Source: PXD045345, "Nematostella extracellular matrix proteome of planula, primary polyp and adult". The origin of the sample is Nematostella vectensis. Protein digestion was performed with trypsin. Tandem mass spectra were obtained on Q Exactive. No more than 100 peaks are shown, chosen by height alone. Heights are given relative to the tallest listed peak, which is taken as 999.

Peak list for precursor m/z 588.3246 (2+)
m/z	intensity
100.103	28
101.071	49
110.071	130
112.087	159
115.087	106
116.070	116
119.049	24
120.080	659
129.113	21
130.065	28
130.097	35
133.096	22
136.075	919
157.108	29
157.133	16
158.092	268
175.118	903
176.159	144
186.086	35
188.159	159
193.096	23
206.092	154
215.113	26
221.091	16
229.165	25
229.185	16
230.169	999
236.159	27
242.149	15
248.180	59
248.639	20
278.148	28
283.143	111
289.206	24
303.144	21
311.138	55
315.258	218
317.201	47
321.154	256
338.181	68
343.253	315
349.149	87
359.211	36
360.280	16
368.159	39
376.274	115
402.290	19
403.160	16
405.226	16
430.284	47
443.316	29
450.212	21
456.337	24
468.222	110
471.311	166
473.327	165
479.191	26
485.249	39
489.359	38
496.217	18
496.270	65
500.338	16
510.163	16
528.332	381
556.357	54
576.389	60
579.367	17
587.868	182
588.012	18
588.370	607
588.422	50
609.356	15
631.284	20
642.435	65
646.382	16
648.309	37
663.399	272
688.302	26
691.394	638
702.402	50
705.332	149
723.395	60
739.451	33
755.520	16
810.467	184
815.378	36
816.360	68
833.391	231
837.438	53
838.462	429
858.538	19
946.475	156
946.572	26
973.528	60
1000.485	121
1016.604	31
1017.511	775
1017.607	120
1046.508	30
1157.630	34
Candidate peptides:
1. [TMT6plex]-LQGYFYR - very high
Elemental formula: C54[13C]4H83N12[15N]O13
Monoisotopic mass: 1174.6338 Da
Mass error: +0.7 ppm
Source protein: Lipoxygenase domain-containing protein (NEMVEDRAFT_v1g145353, A7T4A3)
Residues: 243-249
Observed mass: 1174.635 Da
Stretches of unproven order: none
Peak assignments: 101.07 imm. Q, 112.09 imm. R-NH3, 120.08 imm. F, 129.11 imm. R, 136.08 imm. Y, 157.11 y1-H2O, 158.09 y1-NH3, 175.12 y1, 186.09 int. QG, 193.10 int. GY-CO, 221.09 int. GY, 230.17 whole tag, 283.14 int. YF-CO, 311.14 int. YF, 315.26 a1, 321.15 y2-NH3, 338.18 y2, 343.25 b1, 349.15 int. QGY, 368.16 int. GYF, 443.32 a2, 468.22 y3-NH3, 471.31 b2, 485.25 y3, 496.22 int. QGYF, 500.34 a3, 528.33 b3, 631.28 y4-NH3, 648.31 y4, 663.40 a4, 688.30 y5-NH3, 691.39 b4, 705.33 y5, 810.47 a5, 816.36 y6-NH3, 833.39 y6, 838.46 b5